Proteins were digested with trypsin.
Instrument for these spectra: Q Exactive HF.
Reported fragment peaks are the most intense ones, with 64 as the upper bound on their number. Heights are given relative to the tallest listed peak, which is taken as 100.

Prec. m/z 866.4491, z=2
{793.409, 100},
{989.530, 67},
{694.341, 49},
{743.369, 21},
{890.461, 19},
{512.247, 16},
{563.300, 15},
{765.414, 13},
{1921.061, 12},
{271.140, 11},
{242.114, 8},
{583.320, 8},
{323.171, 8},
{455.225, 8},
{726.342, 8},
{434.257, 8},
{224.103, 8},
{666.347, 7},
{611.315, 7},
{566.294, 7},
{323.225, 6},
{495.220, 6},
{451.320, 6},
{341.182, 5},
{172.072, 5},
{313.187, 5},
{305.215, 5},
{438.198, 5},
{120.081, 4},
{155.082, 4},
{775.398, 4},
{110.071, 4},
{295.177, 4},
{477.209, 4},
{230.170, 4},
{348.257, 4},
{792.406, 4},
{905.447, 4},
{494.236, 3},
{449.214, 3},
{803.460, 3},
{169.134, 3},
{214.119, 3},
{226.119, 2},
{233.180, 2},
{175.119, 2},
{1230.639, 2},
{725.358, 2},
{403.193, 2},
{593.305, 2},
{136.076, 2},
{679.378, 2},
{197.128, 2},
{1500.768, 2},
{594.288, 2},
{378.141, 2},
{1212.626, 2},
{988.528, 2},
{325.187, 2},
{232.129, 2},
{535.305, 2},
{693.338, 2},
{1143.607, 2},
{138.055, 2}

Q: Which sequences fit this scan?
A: (+304.21)-EEMVPVPGSVNGVN - 0.99

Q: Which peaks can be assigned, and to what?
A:
int(PG): 155.082
int(VP-CO): 169.134
int(NG): 172.072
int(VP): 197.128
y2-H2O: 214.119
int(PGS-H2O): 224.103
y2: 232.129
int(PGS): 242.114
y3-H2O: 271.140
intact tag: 305.215
int(VPGS): 341.182
y4: 403.193
b1: 434.257
int(PGSVN): 455.225
int(PGSVNG): 512.247
a2: 535.305
b2: 563.300
a3: 666.347
b3: 694.341
y8-H2O: 725.358
y8-NH3: 726.342
y8: 743.369
a4: 765.414
b4-H2O: 775.398
b4: 793.409
b5: 890.461
b6: 989.530
b8: 1143.607
b9-H2O: 1212.626
b9: 1230.639
b12: 1500.768